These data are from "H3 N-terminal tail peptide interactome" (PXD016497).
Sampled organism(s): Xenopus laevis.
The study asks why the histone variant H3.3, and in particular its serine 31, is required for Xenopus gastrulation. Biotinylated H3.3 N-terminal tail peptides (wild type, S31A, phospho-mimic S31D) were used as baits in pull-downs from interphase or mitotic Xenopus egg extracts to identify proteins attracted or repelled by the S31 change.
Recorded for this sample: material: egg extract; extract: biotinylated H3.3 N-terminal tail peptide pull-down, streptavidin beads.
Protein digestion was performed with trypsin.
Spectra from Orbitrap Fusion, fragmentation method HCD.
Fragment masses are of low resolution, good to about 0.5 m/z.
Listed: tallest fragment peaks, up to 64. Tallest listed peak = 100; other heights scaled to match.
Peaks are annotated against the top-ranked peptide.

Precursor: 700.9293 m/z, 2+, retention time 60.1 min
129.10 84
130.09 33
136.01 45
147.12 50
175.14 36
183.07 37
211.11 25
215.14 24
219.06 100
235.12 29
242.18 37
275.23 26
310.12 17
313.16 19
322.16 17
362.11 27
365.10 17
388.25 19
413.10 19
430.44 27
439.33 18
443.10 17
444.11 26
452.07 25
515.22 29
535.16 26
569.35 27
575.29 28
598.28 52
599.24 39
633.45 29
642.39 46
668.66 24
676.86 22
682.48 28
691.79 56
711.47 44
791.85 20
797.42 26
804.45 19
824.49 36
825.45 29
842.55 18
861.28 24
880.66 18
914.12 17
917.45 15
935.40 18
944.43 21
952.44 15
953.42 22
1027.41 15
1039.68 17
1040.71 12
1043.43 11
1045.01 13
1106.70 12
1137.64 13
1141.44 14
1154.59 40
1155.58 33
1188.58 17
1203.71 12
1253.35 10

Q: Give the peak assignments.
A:
a2 219.06
y1-H2O 129.10
precursor-H2O(2+) 691.79
y5 598.28
y1 147.12
y6 711.47
y10 1154.59
y7 824.49
y10 isotope 1155.58
b3 362.11
y2 275.23
y3 388.25
y9 1039.68
y8 952.44
y10-NH3 1137.64
y9 isotope 1040.71

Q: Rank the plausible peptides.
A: FVDSQLLPLIKK [0.99]

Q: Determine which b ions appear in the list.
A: b3.

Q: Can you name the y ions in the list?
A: y1, y2, y3, y5, y6, y7, y8, y9 and y10.